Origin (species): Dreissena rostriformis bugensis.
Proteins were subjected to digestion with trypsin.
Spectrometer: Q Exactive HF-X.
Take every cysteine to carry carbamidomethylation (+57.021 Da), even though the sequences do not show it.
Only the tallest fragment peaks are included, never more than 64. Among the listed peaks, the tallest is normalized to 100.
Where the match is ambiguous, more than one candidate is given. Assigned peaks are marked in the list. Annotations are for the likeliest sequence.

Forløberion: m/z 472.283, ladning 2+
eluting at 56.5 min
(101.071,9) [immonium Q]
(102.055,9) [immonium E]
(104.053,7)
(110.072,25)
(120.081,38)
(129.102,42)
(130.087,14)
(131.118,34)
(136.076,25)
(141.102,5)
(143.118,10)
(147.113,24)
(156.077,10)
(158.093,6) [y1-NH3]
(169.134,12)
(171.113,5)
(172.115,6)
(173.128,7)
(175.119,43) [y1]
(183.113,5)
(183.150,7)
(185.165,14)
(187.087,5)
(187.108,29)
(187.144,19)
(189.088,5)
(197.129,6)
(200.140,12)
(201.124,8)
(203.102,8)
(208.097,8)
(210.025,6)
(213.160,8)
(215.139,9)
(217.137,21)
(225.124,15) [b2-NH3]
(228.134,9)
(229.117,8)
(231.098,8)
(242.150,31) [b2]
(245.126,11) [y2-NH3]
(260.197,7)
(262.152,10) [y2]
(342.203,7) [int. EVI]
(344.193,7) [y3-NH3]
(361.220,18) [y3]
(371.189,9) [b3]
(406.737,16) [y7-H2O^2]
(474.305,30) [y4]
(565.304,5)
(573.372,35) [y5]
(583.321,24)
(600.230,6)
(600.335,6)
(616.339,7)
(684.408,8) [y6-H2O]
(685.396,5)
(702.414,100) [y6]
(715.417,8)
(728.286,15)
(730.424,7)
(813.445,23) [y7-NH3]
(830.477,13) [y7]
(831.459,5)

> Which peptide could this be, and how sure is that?
LQEVIVSR (near certain)

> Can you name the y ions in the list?
y1, y2, y3, y4, y5, y6 and y7.

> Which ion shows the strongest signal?
At m/z 702.414: y6, corresponding to the last 6 residues (EVIVSR), charge 1+.

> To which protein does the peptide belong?
Splicing factor 3B subunit 3 (DPMN_172961, A0A9D4IF30, Dreissena polymorpha), residues 27 to 34.

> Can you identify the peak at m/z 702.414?
m/z 702.414 corresponds to y6, i.e. the last 6 residues (EVIVSR), charge 1+.